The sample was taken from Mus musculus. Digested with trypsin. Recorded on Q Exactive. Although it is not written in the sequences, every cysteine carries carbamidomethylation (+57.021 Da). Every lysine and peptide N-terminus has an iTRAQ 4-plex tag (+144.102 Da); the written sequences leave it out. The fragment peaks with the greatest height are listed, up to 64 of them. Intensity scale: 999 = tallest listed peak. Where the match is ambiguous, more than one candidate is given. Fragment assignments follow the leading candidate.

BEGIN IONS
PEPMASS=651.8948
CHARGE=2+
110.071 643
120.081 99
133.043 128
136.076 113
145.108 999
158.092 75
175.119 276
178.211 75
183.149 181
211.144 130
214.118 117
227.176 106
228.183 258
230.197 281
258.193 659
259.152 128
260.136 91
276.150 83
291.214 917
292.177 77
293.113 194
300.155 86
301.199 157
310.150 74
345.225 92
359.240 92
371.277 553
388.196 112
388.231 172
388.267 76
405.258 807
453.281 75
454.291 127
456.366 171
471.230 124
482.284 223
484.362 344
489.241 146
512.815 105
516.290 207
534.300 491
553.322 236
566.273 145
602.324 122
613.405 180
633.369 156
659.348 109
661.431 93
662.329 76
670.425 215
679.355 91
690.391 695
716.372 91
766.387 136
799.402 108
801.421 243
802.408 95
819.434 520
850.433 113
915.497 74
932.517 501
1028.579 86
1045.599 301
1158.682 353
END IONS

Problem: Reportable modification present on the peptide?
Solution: No modification to report.

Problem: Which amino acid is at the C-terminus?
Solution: K (lysine).

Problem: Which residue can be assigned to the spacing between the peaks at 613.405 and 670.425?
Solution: A difference of 57.020 is observed; it matches glycine (G), residue mass 57.021.

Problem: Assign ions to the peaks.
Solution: 291.214 [y1 +K], 405.258 [y2 +N], 534.300 [y3 +E], 633.369 [y4 +V], 690.391 [y5 +G], 819.434 [y6 +E], 932.517 [y7 +L], 1045.599 [y8 +L], 258.193 [b1 +L], 371.277 [b2 +L], 484.362 [b3 +L], 613.405 [b4 +E], 670.425 [b5 +G], 388.231 [y2-NH3], 516.290 [y3-H2O], 801.421 [y6-H2O], 802.408 [y6-NH3], 915.497 [y7-NH3], 1028.579 [y8-NH3], 230.197 [a1], 456.366 [a3], 227.176 [internal LL], 300.155 [internal LEG], 145.108 [cleaved tag]

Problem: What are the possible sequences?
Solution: LLLEGVENK (prob. 99%)

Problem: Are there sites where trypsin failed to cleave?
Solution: Missed sites: 0.

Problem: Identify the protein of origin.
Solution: Long-chain-fatty-acid--CoA ligase 1 (Acsl1, P41216), residues 209 to 217.